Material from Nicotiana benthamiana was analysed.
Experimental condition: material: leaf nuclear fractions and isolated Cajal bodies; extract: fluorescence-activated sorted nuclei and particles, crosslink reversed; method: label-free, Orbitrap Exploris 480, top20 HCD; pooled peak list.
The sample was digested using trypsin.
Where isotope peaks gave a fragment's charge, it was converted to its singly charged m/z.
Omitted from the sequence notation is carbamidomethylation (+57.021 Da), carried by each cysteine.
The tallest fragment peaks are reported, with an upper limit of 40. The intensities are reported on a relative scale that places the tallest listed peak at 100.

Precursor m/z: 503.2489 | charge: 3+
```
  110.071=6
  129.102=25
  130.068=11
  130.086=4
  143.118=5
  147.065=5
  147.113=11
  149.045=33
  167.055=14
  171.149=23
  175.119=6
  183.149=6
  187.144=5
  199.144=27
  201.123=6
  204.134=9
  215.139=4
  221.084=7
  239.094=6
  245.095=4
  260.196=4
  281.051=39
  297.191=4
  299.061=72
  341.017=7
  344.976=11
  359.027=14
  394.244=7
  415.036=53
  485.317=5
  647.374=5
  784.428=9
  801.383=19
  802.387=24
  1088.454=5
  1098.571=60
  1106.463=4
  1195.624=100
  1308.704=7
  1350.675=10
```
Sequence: (+26)-MSGGDHIHSGTVVGK (35%); else something else (65%)
Annotation: immonium H 110.071; y1-H2O 129.102; a1 130.068; y1-NH3 130.086; y1 147.113; y2 204.134; b2 245.095; y7 647.374; y8 784.428; b11-H2O 1088.454; b11 1106.463; y14 1350.675